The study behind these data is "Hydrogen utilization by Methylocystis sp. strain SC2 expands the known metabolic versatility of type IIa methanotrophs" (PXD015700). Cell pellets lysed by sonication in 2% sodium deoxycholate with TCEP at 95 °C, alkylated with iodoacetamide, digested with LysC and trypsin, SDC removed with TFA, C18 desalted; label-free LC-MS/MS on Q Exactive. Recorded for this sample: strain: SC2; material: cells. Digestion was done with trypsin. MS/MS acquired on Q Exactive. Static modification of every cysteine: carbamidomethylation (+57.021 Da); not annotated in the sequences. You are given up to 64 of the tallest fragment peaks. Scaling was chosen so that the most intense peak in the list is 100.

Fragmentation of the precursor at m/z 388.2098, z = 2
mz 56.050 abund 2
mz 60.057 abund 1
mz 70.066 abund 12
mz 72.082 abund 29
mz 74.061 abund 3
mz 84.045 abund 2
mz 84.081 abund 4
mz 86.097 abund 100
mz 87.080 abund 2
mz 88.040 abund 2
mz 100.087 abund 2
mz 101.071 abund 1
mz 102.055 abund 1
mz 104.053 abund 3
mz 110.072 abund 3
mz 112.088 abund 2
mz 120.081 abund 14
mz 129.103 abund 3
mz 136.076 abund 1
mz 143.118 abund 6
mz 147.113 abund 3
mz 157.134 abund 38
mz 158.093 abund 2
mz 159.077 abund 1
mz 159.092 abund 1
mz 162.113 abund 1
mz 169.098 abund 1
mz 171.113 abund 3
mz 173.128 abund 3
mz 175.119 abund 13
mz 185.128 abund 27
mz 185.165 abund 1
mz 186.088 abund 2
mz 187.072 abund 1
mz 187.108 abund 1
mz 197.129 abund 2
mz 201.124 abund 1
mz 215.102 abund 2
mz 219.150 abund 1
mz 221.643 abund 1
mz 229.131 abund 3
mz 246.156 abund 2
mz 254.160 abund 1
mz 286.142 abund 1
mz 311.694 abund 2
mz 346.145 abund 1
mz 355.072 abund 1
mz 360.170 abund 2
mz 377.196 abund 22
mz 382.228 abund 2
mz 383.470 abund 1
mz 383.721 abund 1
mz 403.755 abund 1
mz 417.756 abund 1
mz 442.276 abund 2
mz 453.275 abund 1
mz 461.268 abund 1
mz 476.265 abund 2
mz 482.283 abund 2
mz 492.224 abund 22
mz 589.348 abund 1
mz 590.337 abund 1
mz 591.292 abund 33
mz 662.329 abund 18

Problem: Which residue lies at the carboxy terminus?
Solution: Arginine, R.

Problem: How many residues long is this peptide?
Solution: Peptide length = 7 residues.

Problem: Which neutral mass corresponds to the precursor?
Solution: Taking the proton mass 1.00728 off the m/z and then multiplying by 2 gives 774.405 Da.

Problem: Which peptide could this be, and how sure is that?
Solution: LAVDMAR
ID confidence: 99%

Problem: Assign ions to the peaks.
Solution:
imm L/I	86.097
a2	157.134
y5	591.292
imm V	72.082
b2	185.128
y3	377.196
y4	492.224
y6	662.329
y1	175.119
int. AV-CO	143.118
imm M	104.053
y2-NH3	229.131
int. AV	171.113
imm R-NH3	112.088
y1-NH3	158.093
int. VD	215.102
y2	246.156
imm D	88.040
y3-NH3	360.170
int. VD-CO	187.108
int. AVD	286.142
int. VDM	346.145

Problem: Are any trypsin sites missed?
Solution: There are none.

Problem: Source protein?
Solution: Pyruvate, phosphate dikinase (EHO51_12050, A0A3G8M9L3, Methylocystis rosea), residues 364 to 370; the same sequence is also encoded elsewhere (other genes: 1).